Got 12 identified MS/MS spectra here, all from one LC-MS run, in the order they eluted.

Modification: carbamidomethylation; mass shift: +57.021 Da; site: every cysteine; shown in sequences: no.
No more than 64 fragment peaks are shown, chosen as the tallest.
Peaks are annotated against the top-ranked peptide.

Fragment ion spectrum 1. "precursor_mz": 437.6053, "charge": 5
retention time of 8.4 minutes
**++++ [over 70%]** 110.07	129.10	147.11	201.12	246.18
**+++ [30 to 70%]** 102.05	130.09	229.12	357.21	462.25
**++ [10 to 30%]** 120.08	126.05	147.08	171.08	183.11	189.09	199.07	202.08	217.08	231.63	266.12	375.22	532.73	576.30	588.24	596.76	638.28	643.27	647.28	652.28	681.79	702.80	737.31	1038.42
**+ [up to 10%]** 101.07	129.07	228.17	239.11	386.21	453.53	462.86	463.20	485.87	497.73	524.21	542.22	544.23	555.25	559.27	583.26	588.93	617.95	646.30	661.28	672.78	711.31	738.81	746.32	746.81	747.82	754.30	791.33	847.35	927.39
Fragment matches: 147.11 = y1 +K | 246.18 = y2 +V | 375.22 = y3 +E | 462.25 = y4 +S | 231.63 = y4^2 | 576.30 = y5 +N | 229.12 = b2 +VE | 129.10 = y1-H2O | 130.09 = y1-NH3 | 228.17 = y2-H2O | 357.21 = y3-H2O | 559.27 = y5-NH3 | 646.30 = y6-NH3 | 201.12 = a2 | 171.08 = int ST-H2O | 189.09 = int ST | 199.07 = int ES-H2O | 202.08 = int SN | 217.08 = int ES | 239.11 = int TH | 266.12 = int HQ | 101.07 = immonium Q | 102.05 = immonium E | 110.07 = immonium H | 120.08 = immonium F
Rank 1: VESSTHETFHHQTSNSEVK
P(correct): 90%
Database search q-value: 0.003

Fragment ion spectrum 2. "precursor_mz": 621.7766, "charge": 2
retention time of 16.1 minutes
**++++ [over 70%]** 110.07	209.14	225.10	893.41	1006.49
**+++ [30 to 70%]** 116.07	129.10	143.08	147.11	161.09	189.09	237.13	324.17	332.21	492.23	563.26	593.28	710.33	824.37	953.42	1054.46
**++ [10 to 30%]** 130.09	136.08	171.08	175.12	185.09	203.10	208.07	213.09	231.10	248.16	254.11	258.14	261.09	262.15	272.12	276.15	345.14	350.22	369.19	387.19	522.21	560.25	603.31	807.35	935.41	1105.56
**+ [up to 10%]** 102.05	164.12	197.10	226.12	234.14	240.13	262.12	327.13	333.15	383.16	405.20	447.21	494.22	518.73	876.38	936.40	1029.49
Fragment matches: 147.11 = y1 +K | 276.15 = y2 +E | 405.20 = y3 +E | 492.23 = y4 +S | 563.26 = y5 +A | 710.33 = y6 +F | 824.37 = y7 +N | 953.42 = y8 +E | 1054.46 = y9 +T | 189.09 = b2 +ST | 129.10 = y1-H2O | 130.09 = y1-NH3 | 258.14 = y2-H2O | 387.19 = y3-H2O | 807.35 = y7-NH3 | 935.41 = y8-H2O | 936.40 = y8-NH3 | 518.73 = y9-H2O^2 | 171.08 = b2-H2O | 272.12 = b3-H2O | 161.09 = a2 | 327.13 = int TEN-H2O | 333.15 = int NFA | 345.14 = int TEN | 102.05 = immonium E
Rank 1: STTENFASEEK
P(correct): 99%
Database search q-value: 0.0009
Looks chimeric with: HVLPQNYESR/2 at m/z 621.81, with 175.12 = y1 | 237.13 = b2 | 262.15 = y2 | 350.22 = b3 | 893.41 = y7 | 1006.49 = y8 | 1105.56 = y9

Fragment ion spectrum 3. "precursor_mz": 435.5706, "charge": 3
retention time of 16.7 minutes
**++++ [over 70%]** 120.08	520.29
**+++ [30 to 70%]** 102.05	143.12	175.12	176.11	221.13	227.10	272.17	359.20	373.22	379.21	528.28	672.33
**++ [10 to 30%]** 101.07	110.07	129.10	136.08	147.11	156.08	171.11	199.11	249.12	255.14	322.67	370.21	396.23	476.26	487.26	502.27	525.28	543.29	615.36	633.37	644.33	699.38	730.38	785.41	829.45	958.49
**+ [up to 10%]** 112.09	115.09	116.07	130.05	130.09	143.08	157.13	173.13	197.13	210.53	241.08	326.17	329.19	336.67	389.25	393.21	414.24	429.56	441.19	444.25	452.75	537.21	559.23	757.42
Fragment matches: 175.12 = y1 +R | 272.17 = y2 +P | 373.22 = y3 +T | 520.29 = y4 +F | 633.37 = y5 +L | 414.24 = b3 +RKE | 543.29 = b4 +E | 672.33 = b5 +E | 336.67 = b5^2 | 785.41 = b6 +L | 393.21 = b6^2 | 255.14 = y2-NH3 | 502.27 = y4-H2O | 615.36 = y5-H2O | 396.23 = b3-H2O | 525.28 = b4-H2O | 644.33 = a5 | 757.42 = a6 | 429.56 = precursor-H2O^3 | 171.11 = int TP-CO | 199.11 = int TP | 221.13 = int FT-CO | 249.12 = int FT | 102.05 = immonium E | 112.09 = immonium R-NH3 | 120.08 = immonium F
Rank 1: RKEEELFTPR
P(correct): 99%
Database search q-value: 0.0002

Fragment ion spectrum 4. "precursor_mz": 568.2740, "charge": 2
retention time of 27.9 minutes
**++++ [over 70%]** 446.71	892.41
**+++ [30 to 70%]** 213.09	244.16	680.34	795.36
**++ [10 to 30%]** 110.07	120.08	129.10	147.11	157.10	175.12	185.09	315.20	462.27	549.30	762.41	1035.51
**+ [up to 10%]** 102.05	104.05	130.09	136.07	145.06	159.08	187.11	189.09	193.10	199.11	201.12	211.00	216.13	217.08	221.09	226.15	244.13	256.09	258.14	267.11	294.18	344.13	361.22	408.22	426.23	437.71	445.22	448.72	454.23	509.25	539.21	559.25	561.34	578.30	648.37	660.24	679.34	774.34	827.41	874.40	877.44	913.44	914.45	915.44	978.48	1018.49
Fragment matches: 175.12 = y1 +R | 361.22 = y3 +SV | 462.27 = y4 +T | 549.30 = y5 +S | 680.34 = y6 +M | 795.36 = y7 +D | 892.41 = y8 +P | 446.71 = y8^2 | 145.06 = b2 +SG | 244.13 = b3 +V | 874.40 = y8-H2O | 437.71 = y8-H2O^2 | 216.13 = a3 | 129.10 = int GV-CO | 157.10 = int GV | 185.09 = int PD-CO | 187.11 = int SV | 189.09 = int ST | 213.09 = int PD | 344.13 = int PDM | 104.05 = immonium M
Rank 1: SGVPDMSTSVR
P(correct): 99%
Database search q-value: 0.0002

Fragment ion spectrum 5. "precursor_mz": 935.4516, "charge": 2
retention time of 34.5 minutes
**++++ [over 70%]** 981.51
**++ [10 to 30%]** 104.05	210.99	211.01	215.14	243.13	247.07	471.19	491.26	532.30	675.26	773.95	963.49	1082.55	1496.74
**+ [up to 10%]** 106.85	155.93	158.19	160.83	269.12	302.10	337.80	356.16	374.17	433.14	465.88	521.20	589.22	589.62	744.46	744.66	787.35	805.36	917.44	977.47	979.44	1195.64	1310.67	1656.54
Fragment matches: 532.30 = y5 | 981.51 = y10 | 491.26 = y10^2 | 1082.55 = y11 +T | 1195.64 = y12 +L | 1310.67 = y13 +D | 1496.74 = y15 +DA | 243.13 = b2 +EL | 374.17 = b3 +M | 675.26 = b6 +DAD | 963.49 = y10-H2O | 356.16 = b3-H2O | 471.19 = b4-H2O | 215.14 = a2 | 247.07 = int MD | 302.10 = int DAD | 433.14 = int MDAD | 104.05 = immonium M
Rank 1: ELMDADLTPGSHAGQTVK
P(correct): 90%
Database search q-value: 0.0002

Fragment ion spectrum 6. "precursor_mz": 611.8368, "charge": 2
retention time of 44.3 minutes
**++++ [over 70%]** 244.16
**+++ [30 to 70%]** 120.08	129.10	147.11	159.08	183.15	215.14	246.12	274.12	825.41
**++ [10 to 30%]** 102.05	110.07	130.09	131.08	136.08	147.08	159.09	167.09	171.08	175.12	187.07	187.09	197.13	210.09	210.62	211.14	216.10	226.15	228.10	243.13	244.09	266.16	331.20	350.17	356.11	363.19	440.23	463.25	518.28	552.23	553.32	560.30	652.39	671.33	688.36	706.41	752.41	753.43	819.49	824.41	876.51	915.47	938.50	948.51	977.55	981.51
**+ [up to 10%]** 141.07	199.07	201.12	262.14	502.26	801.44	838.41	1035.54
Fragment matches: 147.11 = y1 +K | 244.16 = y2 +P | 706.41 = y6 | 819.49 = y7 +L | 876.51 = y8 +G | 159.08 = b2 +AS | 129.10 = y1-H2O | 130.09 = y1-NH3 | 226.15 = y2-H2O | 141.07 = b2-H2O | 228.10 = b3-H2O | 131.08 = a2 | 350.17 = int SVY | 463.25 = int LSVY | 136.08 = immonium Y
Rank 1: ASSTGLSVYIPK
P(correct): 99%
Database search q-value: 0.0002

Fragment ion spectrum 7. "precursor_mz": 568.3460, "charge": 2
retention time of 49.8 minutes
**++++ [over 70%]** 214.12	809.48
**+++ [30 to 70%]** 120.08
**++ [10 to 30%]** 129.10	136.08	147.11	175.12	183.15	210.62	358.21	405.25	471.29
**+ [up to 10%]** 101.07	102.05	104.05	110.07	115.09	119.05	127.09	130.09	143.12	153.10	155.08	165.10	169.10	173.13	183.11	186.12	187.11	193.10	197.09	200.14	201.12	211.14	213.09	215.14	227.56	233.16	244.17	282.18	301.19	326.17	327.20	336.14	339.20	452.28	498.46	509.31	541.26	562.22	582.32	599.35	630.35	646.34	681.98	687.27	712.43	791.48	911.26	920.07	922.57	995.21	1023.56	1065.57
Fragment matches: 147.11 = y1 +K | 301.19 = y3 +PG | 358.21 = y4 +G | 471.29 = y5 +L | 599.35 = y6 +Q | 712.43 = y7 +I | 809.48 = y8 +P | 405.25 = y8^2 | 922.57 = y9 +L | 214.12 = b2 +VN | 327.20 = b3 +L | 129.10 = y1-H2O | 130.09 = y1-NH3 | 187.11 = y2-NH3 | 582.32 = y6-NH3 | 197.09 = b2-NH3 | 186.12 = a2 | 127.09 = int GP-CO | 155.08 = int GP | 183.15 = int LP-CO | 211.14 = int LP | 339.20 = int PIQ | 452.28 = int LPIQ | 509.31 = int PIQLG | 101.07 = immonium Q
Rank 1: VNLPIQLGPGK
P(correct): 99%
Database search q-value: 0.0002

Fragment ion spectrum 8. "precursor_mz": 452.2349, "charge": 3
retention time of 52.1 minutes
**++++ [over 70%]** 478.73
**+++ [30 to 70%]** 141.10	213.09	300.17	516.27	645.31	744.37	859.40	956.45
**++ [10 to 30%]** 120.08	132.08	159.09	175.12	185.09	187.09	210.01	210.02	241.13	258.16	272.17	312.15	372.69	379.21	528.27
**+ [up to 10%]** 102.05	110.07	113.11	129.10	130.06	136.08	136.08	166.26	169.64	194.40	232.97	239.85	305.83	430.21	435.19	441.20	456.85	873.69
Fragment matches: 175.12 = y1 +R | 379.21 = y3 +GF | 516.27 = y4 +H | 645.31 = y5 +E | 744.37 = y6 +V | 372.69 = y6^2 | 859.40 = y7 +D | 430.21 = y7^2 | 956.45 = y8 +P | 478.73 = y8^2 | 528.27 = y9^2 +V | 300.17 = b2 +IW | 272.17 = a2 | 185.09 = int PD-CO | 213.09 = int PD | 312.15 = int VPD | 441.20 = int PDVE | 102.05 = immonium E | 110.07 = immonium H | 120.08 = immonium F | 159.09 = immonium W
Rank 1: IWVPDVEHGFR
P(correct): 99%
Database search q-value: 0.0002

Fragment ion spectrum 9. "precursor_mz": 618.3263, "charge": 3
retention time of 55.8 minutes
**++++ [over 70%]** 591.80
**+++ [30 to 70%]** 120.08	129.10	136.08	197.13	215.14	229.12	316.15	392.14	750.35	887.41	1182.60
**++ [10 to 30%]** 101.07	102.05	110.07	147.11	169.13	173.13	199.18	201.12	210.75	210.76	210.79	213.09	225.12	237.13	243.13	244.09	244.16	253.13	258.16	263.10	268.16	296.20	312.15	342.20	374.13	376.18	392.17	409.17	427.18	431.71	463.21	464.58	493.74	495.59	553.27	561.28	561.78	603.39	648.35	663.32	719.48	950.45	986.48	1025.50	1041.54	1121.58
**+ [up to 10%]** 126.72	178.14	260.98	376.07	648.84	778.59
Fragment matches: 392.17 = y3 +GCR | 463.21 = y4 +A | 663.32 = y6 +SI | 750.35 = y7 +S | 887.41 = y8 +H | 986.48 = y9 +V | 493.74 = y9^2 | 1182.60 = y11 +PV | 591.80 = y11^2 | 648.35 = y12^2 +I | 243.13 = b2 +EL | 225.12 = b2-H2O | 312.15 = b3-H2O | 427.18 = b4-H2O | 102.05 = a1 | 215.14 = a2 | 296.20 = int PVV | 316.15 = int LSD | 342.20 = int DII | 110.07 = immonium H
Rank 1: ELSDIIPVVHSSIAGCR
P(correct): 99%
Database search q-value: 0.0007

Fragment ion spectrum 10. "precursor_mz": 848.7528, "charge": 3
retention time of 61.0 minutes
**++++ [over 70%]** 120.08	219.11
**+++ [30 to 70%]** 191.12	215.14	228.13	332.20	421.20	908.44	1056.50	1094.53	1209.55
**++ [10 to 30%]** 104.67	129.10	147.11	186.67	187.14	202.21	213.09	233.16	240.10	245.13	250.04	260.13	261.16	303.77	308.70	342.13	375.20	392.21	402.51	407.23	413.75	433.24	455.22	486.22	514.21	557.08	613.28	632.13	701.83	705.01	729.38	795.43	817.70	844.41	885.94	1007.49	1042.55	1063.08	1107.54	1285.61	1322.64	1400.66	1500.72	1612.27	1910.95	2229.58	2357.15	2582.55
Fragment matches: 147.11 = y1 +K | 392.21 = y4 +ASS | 729.38 = y7 +HSL | 844.41 = y8 +D | 1042.55 = y10 +VV | 1400.66 = y13 +DNE | 885.94 = y17^2 | 1056.50 = y20^2 +PDE | 219.11 = b2 +AF | 332.20 = b3 +L | 433.24 = b4 +T | 129.10 = y1-H2O | 191.12 = a2 | 342.13 = int PDE | 514.21 = int PDETA | 613.28 = int PDETAV | 120.08 = immonium F
Rank 1: AFLTPDETAVVDNEVVDHSLASSK
P(correct): 90%
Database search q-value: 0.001

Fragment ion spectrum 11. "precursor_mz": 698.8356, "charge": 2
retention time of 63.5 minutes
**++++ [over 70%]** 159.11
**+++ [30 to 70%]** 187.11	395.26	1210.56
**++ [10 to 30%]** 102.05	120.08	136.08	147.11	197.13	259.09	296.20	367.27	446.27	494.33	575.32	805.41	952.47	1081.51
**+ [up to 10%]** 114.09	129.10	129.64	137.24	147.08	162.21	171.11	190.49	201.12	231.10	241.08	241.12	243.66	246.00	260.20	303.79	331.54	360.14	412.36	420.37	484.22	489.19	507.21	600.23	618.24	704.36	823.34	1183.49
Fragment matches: 147.11 = y1 +K | 260.20 = y2 +L | 446.27 = y3 +W | 575.32 = y4 +E | 704.36 = y5 +E | 805.41 = y6 +T | 952.47 = y7 +F | 1081.51 = y8 +E | 1210.56 = y9 +E | 187.11 = b2 +SV | 129.10 = y1-H2O | 159.11 = a2 | 231.10 = int TE | 241.08 = int EE-H2O | 259.09 = int EE | 360.14 = int TEE | 507.21 = int EEFT | 102.05 = immonium E | 120.08 = immonium F
Rank 1: SVEEFTEEWLK
P(correct): 99%
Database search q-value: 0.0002

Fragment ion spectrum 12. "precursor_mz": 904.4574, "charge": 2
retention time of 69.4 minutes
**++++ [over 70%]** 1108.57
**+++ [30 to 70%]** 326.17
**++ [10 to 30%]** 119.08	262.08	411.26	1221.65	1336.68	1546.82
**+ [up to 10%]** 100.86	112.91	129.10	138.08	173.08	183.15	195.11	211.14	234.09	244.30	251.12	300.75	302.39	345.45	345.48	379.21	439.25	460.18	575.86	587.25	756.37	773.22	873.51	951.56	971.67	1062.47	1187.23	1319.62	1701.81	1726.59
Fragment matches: 379.21 = y3 +GFR | 1108.57 = y9 | 1221.65 = y10 +I | 1336.68 = y11 +D | 1546.82 = y13 +PL | 262.08 = b2 +TC | 587.25 = b5 +PLD | 234.09 = a2 | 183.15 = int PL-CO | 211.14 = int PL | 326.17 = int PLD | 439.25 = int PLDI
Rank 1: TCPLDIPQYELVGFR
P(correct): 90%
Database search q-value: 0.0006

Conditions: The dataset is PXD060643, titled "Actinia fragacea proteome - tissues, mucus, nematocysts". Species of origin: Actinia fragacea. Sample details: extract: SDT buffer protein extract, trypsin digest. Cleavage enzyme: trypsin. Acquisition was done on Q Exactive HF.